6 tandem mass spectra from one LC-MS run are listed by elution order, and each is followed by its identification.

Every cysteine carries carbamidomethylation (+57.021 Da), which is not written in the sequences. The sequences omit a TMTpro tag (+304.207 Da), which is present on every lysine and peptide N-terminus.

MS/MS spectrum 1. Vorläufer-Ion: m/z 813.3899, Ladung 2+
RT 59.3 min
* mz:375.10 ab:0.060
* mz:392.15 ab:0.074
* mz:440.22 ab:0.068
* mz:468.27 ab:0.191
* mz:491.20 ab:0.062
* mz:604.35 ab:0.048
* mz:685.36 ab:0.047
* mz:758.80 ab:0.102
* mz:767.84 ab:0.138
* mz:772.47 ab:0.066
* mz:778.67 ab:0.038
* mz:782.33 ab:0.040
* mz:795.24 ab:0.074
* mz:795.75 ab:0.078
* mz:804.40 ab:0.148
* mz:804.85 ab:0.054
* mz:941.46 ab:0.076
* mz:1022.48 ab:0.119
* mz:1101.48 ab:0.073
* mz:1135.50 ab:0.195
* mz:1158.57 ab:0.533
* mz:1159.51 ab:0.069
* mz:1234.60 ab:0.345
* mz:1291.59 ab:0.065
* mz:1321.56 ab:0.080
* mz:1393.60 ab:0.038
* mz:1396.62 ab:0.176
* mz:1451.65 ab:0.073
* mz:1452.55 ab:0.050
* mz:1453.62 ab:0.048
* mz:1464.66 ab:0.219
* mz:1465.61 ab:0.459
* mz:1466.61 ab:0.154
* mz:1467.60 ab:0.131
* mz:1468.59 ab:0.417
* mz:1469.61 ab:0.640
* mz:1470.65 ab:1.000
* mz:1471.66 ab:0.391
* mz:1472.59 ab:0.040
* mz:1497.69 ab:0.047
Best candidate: YGCSSYLVGCR
Confidence: near certain
Calculated monoisotopic mass: 1624.7662 Da | Protein: UPF0303 protein KY5_3006 (KY5_3006, A0A291Q9B4) | Protein's organism: Streptomyces formicae
Peak assignments:
* mz:375.10 ab:0.060 y3-NH3
* mz:392.15 ab:0.074 y3
* mz:440.22 ab:0.068 a1
* mz:468.27 ab:0.191 b1
* mz:491.20 ab:0.062 y4
* mz:604.35 ab:0.048 y5
* mz:685.36 ab:0.047 b3
* mz:758.80 ab:0.102 ?
* mz:767.84 ab:0.138 ?
* mz:772.47 ab:0.066 b4
* mz:778.67 ab:0.038 ?
* mz:782.33 ab:0.040 ?
* mz:795.24 ab:0.074 ?
* mz:795.75 ab:0.078 ?
* mz:804.40 ab:0.148 parent-H2O(2+)
* mz:804.85 ab:0.054 ?
* mz:941.46 ab:0.076 y8
* mz:1022.48 ab:0.119 b6
* mz:1101.48 ab:0.073 y9
* mz:1135.50 ab:0.195 b7
* mz:1158.57 ab:0.533 y10
* mz:1159.51 ab:0.069 y10+i
* mz:1234.60 ab:0.345 b8
* mz:1291.59 ab:0.065 b9
* mz:1321.56 ab:0.080 ?
* mz:1393.60 ab:0.038 ?
* mz:1396.62 ab:0.176 ?
* mz:1451.65 ab:0.073 b10
* mz:1452.55 ab:0.050 b10+i
* mz:1453.62 ab:0.048 ?
* mz:1464.66 ab:0.219 ?
* mz:1465.61 ab:0.459 ?
* mz:1466.61 ab:0.154 ?
* mz:1467.60 ab:0.131 ?
* mz:1468.59 ab:0.417 ?
* mz:1469.61 ab:0.640 ?
* mz:1470.65 ab:1.000 ?
* mz:1471.66 ab:0.391 ?
* mz:1472.59 ab:0.040 ?
* mz:1497.69 ab:0.047 ?

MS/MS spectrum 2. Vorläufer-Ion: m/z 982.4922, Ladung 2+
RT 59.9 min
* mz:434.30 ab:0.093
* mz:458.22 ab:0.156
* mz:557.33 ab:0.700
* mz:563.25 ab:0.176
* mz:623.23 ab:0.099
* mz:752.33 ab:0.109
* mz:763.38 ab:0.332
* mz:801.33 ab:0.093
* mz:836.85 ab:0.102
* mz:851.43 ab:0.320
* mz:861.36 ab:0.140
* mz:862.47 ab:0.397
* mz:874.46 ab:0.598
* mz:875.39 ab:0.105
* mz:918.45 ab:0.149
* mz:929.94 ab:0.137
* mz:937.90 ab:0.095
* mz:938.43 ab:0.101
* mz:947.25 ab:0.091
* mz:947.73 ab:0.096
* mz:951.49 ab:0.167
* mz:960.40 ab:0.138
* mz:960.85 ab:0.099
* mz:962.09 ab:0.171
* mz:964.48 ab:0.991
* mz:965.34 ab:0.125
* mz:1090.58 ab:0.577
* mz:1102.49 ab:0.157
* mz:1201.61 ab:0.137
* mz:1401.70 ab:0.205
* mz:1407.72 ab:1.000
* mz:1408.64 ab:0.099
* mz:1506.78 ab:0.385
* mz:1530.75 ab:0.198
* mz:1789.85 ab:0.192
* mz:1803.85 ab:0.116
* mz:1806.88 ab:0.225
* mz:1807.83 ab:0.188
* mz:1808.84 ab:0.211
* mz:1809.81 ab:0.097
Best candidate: EEAEVIDTTDVPADR
Confidence: near certain
Calculated monoisotopic mass: 1962.9707 Da | Protein: ATP/GTP binding protein (KY5_7890c, A0A291QMX5) | Protein's organism: Streptomyces formicae
Peak assignments:
* mz:434.30 ab:0.093 b1
* mz:458.22 ab:0.156 y4
* mz:557.33 ab:0.700 y5
* mz:563.25 ab:0.176 b2
* mz:623.23 ab:0.099 ?
* mz:752.33 ab:0.109 ?
* mz:763.38 ab:0.332 b4
* mz:801.33 ab:0.093 ?
* mz:836.85 ab:0.102 ?
* mz:851.43 ab:0.320 ?
* mz:861.36 ab:0.140 ?
* mz:862.47 ab:0.397 b5
* mz:874.46 ab:0.598 y8
* mz:875.39 ab:0.105 y8+i
* mz:918.45 ab:0.149 ?
* mz:929.94 ab:0.137 ?
* mz:937.90 ab:0.095 ?
* mz:938.43 ab:0.101 ?
* mz:947.25 ab:0.091 ?
* mz:947.73 ab:0.096 ?
* mz:951.49 ab:0.167 ?
* mz:960.40 ab:0.138 ?
* mz:960.85 ab:0.099 ?
* mz:962.09 ab:0.171 ?
* mz:964.48 ab:0.991 ?
* mz:965.34 ab:0.125 ?
* mz:1090.58 ab:0.577 b7
* mz:1102.49 ab:0.157 y10
* mz:1201.61 ab:0.137 y11
* mz:1401.70 ab:0.205 y13
* mz:1407.72 ab:1.000 b10
* mz:1408.64 ab:0.099 b10+i
* mz:1506.78 ab:0.385 b11
* mz:1530.75 ab:0.198 y14
* mz:1789.85 ab:0.192 b14
* mz:1803.85 ab:0.116 ?
* mz:1806.88 ab:0.225 ?
* mz:1807.83 ab:0.188 ?
* mz:1808.84 ab:0.211 ?
* mz:1809.81 ab:0.097 ?

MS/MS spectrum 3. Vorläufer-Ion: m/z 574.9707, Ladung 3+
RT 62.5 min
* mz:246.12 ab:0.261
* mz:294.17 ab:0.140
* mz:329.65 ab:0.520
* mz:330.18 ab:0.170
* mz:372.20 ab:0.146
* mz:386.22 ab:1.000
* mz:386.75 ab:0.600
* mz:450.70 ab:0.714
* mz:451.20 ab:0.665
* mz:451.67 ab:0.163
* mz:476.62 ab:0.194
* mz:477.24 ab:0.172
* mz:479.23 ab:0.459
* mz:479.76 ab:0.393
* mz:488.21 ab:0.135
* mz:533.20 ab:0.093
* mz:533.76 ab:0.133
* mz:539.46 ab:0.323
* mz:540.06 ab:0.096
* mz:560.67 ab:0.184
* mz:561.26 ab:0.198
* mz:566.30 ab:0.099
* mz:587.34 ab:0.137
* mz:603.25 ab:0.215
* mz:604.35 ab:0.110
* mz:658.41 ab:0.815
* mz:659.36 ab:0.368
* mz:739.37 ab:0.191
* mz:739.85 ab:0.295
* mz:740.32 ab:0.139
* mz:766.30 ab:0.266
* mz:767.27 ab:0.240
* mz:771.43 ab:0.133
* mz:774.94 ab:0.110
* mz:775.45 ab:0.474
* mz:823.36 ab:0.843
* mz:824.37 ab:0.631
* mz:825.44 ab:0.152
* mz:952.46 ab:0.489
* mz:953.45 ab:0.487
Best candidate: GPQAIEGYDEIAR
Confidence: near certain
Calculated monoisotopic mass: 1721.8909 Da | Protein: Putative citrate synthase 2 (KY5_3574, A0A291QAD6) | Protein's organism: Streptomyces formicae
Peak assignments:
* mz:246.12 ab:0.261 y2
* mz:294.17 ab:0.140 b3(2+)
* mz:329.65 ab:0.520 ?
* mz:330.18 ab:0.170 ?
* mz:372.20 ab:0.146 ?
* mz:386.22 ab:1.000 ?
* mz:386.75 ab:0.600 ?
* mz:450.70 ab:0.714 b6(2+)
* mz:451.20 ab:0.665 ?
* mz:451.67 ab:0.163 ?
* mz:476.62 ab:0.194 y8(2+)
* mz:477.24 ab:0.172 ?
* mz:479.23 ab:0.459 b7(2+)
* mz:479.76 ab:0.393 ?
* mz:488.21 ab:0.135 y4
* mz:533.20 ab:0.093 ?
* mz:533.76 ab:0.133 y9(2+)
* mz:539.46 ab:0.323 ?
* mz:540.06 ab:0.096 ?
* mz:560.67 ab:0.184 ?
* mz:561.26 ab:0.198 b8(2+)
* mz:566.30 ab:0.099 ?
* mz:587.34 ab:0.137 b3
* mz:603.25 ab:0.215 y5
* mz:604.35 ab:0.110 y5+i
* mz:658.41 ab:0.815 b4
* mz:659.36 ab:0.368 b4+i
* mz:739.37 ab:0.191 ?
* mz:739.85 ab:0.295 b11(2+)
* mz:740.32 ab:0.139 ?
* mz:766.30 ab:0.266 y6
* mz:767.27 ab:0.240 ?
* mz:771.43 ab:0.133 b5
* mz:774.94 ab:0.110 b12(2+)
* mz:775.45 ab:0.474 ?
* mz:823.36 ab:0.843 y7
* mz:824.37 ab:0.631 ?
* mz:825.44 ab:0.152 ?
* mz:952.46 ab:0.489 y8
* mz:953.45 ab:0.487 ?

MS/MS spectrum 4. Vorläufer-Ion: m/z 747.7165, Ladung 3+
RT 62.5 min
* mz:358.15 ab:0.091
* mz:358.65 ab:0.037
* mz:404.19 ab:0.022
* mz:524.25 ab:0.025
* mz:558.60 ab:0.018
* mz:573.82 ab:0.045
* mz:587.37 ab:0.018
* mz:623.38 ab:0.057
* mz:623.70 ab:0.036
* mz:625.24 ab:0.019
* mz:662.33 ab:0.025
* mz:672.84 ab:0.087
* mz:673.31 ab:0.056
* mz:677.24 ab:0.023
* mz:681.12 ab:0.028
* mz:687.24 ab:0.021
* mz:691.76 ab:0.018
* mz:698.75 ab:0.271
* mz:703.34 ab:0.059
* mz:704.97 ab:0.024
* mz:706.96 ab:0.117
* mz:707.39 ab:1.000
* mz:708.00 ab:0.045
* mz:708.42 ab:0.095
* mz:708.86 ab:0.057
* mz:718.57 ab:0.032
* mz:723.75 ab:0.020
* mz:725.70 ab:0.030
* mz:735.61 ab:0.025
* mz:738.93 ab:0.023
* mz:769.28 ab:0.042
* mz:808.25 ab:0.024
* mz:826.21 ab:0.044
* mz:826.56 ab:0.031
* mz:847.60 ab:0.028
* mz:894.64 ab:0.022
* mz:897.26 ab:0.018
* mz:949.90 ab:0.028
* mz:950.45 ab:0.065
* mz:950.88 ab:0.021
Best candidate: TIAAGEAEVVVAGGSESM(+15.99)SR
Confidence: very likely
Calculated monoisotopic mass: 2240.1279 Da | Protein: acetyl-CoA C-acyltransferase (KY5_7306, A0A291QLH1) | Protein's organism: Streptomyces formicae
Peak assignments:
* mz:358.15 ab:0.091 ?
* mz:358.65 ab:0.037 ?
* mz:404.19 ab:0.022 ?
* mz:524.25 ab:0.025 ?
* mz:558.60 ab:0.018 ?
* mz:573.82 ab:0.045 ?
* mz:587.37 ab:0.018 ?
* mz:623.38 ab:0.057 ?
* mz:623.70 ab:0.036 b10(2+)
* mz:625.24 ab:0.019 ?
* mz:662.33 ab:0.025 y13(2+)
* mz:672.84 ab:0.087 b11(2+)
* mz:673.31 ab:0.056 ?
* mz:677.24 ab:0.023 ?
* mz:681.12 ab:0.028 ?
* mz:687.24 ab:0.021 ?
* mz:691.76 ab:0.018 ?
* mz:698.75 ab:0.271 ?
* mz:703.34 ab:0.059 ?
* mz:704.97 ab:0.024 ?
* mz:706.96 ab:0.117 ?
* mz:707.39 ab:1.000 ?
* mz:708.00 ab:0.045 ?
* mz:708.42 ab:0.095 ?
* mz:708.86 ab:0.057 ?
* mz:718.57 ab:0.032 b5
* mz:723.75 ab:0.020 ?
* mz:725.70 ab:0.030 ?
* mz:735.61 ab:0.025 ?
* mz:738.93 ab:0.023 ?
* mz:769.28 ab:0.042 y7
* mz:808.25 ab:0.024 ?
* mz:826.21 ab:0.044 ?
* mz:826.56 ab:0.031 ?
* mz:847.60 ab:0.028 b6
* mz:894.64 ab:0.022 ?
* mz:897.26 ab:0.018 ?
* mz:949.90 ab:0.028 ?
* mz:950.45 ab:0.065 ?
* mz:950.88 ab:0.021 ?

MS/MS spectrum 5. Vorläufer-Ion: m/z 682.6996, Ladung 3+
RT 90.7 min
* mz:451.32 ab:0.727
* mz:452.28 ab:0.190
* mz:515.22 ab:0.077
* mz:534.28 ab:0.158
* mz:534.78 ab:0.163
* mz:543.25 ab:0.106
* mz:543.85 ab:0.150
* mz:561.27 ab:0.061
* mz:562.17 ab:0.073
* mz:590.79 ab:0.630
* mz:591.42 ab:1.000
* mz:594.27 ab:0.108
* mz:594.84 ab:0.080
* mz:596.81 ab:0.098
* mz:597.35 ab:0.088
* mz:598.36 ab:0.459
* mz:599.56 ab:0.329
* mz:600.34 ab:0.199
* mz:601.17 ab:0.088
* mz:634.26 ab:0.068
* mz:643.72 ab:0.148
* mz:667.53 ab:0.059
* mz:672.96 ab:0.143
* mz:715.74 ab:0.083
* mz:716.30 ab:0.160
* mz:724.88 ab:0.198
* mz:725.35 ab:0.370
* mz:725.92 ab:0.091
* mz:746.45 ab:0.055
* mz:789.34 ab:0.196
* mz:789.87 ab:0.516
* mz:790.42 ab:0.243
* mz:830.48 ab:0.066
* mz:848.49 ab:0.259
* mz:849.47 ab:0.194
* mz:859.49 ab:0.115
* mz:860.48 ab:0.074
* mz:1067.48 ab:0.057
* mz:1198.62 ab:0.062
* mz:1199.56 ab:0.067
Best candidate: FDCSGLTLYSFK
Confidence: very likely
Calculated monoisotopic mass: 2045.0789 Da | Protein: Putative NLP/P60 family protein (Putative secreted protein) (KY5_0375, A0A291Q1J0) | Protein's organism: Streptomyces formicae
Peak assignments:
* mz:451.32 ab:0.727 y1
* mz:452.28 ab:0.190 ?
* mz:515.22 ab:0.077 ?
* mz:534.28 ab:0.158 b7-H2O(2+)
* mz:534.78 ab:0.163 ?
* mz:543.25 ab:0.106 b7(2+)
* mz:543.85 ab:0.150 ?
* mz:561.27 ab:0.061 ?
* mz:562.17 ab:0.073 ?
* mz:590.79 ab:0.630 b8-H2O(2+)
* mz:591.42 ab:1.000 ?
* mz:594.27 ab:0.108 ?
* mz:594.84 ab:0.080 ?
* mz:596.81 ab:0.098 ?
* mz:597.35 ab:0.088 ?
* mz:598.36 ab:0.459 y2
* mz:599.56 ab:0.329 ?
* mz:600.34 ab:0.199 ?
* mz:601.17 ab:0.088 ?
* mz:634.26 ab:0.068 ?
* mz:643.72 ab:0.148 ?
* mz:667.53 ab:0.059 y3-H2O
* mz:672.96 ab:0.143 ?
* mz:715.74 ab:0.083 ?
* mz:716.30 ab:0.160 ?
* mz:724.88 ab:0.198 ?
* mz:725.35 ab:0.370 b10(2+)
* mz:725.92 ab:0.091 ?
* mz:746.45 ab:0.055 ?
* mz:789.34 ab:0.196 ?
* mz:789.87 ab:0.516 ?
* mz:790.42 ab:0.243 ?
* mz:830.48 ab:0.066 y4-H2O
* mz:848.49 ab:0.259 y4
* mz:849.47 ab:0.194 ?
* mz:859.49 ab:0.115 ?
* mz:860.48 ab:0.074 ?
* mz:1067.48 ab:0.057 b7-H2O
* mz:1198.62 ab:0.062 b8
* mz:1199.56 ab:0.067 ?

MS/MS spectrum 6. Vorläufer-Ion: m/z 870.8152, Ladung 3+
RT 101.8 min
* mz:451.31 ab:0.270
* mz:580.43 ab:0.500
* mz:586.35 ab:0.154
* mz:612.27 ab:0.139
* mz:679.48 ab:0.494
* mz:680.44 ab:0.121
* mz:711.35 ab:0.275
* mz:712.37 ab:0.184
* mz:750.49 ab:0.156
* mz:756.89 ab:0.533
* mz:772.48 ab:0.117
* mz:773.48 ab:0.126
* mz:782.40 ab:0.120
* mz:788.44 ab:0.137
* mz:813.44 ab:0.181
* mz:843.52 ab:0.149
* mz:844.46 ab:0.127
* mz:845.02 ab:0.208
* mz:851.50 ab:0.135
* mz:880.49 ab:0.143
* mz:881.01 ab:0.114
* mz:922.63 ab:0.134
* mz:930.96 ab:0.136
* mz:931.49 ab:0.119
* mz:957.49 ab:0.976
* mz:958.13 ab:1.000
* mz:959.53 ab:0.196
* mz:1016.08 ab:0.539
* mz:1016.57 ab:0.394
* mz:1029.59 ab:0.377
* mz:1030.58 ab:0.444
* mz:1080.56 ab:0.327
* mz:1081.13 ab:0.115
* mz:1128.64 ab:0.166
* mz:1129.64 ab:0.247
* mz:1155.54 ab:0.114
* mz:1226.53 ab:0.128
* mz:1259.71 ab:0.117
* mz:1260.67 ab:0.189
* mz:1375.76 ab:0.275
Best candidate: YSYAGYAPVLEGLATAVEK
Confidence: very likely
Calculated monoisotopic mass: 2609.4238 Da | Protein: Desferrioxamine E transporter (KY5_1689, A0A291Q5E7) | Protein's organism: Streptomyces formicae
Peak assignments:
* mz:451.31 ab:0.270 y1
* mz:580.43 ab:0.500 y2
* mz:586.35 ab:0.154 ?
* mz:612.27 ab:0.139 ?
* mz:679.48 ab:0.494 y3
* mz:680.44 ab:0.121 y3+i
* mz:711.35 ab:0.275 ?
* mz:712.37 ab:0.184 ?
* mz:750.49 ab:0.156 y4
* mz:756.89 ab:0.533 ?
* mz:772.48 ab:0.117 ?
* mz:773.48 ab:0.126 ?
* mz:782.40 ab:0.120 ?
* mz:788.44 ab:0.137 b12(2+)
* mz:813.44 ab:0.181 ?
* mz:843.52 ab:0.149 ?
* mz:844.46 ab:0.127 ?
* mz:845.02 ab:0.208 b13(2+)
* mz:851.50 ab:0.135 y5
* mz:880.49 ab:0.143 b14(2+)
* mz:881.01 ab:0.114 ?
* mz:922.63 ab:0.134 y6
* mz:930.96 ab:0.136 b15(2+)
* mz:931.49 ab:0.119 ?
* mz:957.49 ab:0.976 b16-H2O(2+)
* mz:958.13 ab:1.000 ?
* mz:959.53 ab:0.196 ?
* mz:1016.08 ab:0.539 b17(2+)
* mz:1016.57 ab:0.394 ?
* mz:1029.59 ab:0.377 ?
* mz:1030.58 ab:0.444 ?
* mz:1080.56 ab:0.327 b7 or b18(2+)
* mz:1081.13 ab:0.115 ?
* mz:1128.64 ab:0.166 ?
* mz:1129.64 ab:0.247 ?
* mz:1155.54 ab:0.114 ?
* mz:1226.53 ab:0.128 ?
* mz:1259.71 ab:0.117 ?
* mz:1260.67 ab:0.189 ?
* mz:1375.76 ab:0.275 ?

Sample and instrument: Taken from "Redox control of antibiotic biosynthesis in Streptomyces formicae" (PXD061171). Sample origin: Streptomyces formicae. Conditions of this sample: material: whole-cell biomass; medium: SFM agar; time: 5 days growth. The protease here was trypsin. Which instrument and fragmentation? Orbitrap Eclipse and CID. Low-resolution MS/MS; allow 0.5 m/z on fragment masses.